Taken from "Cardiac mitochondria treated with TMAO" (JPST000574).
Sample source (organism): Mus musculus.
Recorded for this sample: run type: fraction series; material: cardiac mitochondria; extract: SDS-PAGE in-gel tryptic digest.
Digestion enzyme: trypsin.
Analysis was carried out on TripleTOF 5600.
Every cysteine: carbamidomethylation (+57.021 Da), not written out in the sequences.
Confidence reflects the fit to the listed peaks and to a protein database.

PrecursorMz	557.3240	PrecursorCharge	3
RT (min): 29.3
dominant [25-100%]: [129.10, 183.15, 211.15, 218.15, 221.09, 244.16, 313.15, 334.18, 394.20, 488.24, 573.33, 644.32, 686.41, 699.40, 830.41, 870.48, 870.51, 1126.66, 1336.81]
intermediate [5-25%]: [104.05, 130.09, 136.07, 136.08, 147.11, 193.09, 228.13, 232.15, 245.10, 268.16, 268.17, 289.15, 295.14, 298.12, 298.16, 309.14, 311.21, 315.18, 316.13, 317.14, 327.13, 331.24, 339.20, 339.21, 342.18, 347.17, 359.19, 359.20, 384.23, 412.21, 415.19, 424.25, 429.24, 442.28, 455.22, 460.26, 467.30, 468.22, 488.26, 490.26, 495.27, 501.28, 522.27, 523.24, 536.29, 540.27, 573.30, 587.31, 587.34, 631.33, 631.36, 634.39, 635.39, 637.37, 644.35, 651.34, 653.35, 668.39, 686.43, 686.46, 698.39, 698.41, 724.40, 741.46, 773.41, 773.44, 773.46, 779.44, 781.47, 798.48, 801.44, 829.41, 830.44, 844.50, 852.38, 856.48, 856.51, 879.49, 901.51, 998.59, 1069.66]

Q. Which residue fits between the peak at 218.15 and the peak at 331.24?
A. The observed gap, 113.09, agrees with the residue mass of leucine or isoleucine (L/I), 113.08.

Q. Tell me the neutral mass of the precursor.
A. Evaluating 3 × (m/z − 1.00728) gives 1668.950 Da.

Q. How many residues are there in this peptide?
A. Residues: 16.

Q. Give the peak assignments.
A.
  129.10 y_1-H2O
  136.07 imm. Y
  193.09 a_2
  218.15 y_2
  221.09 b_2
  268.17 internal GIP
  313.15 internal PTN
  331.24 y_3
  334.18 b_3
  342.18 internal NVQ
  442.28 y_4-NH3
  773.46 y_7
  870.51 y_8
  998.59 y_9
  1069.66 y_10
  1126.66 y_11
  1336.81 y_13

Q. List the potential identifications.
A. YGIPIGAKPTNVQLAK (confident, 99%)

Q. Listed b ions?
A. b2 and b3.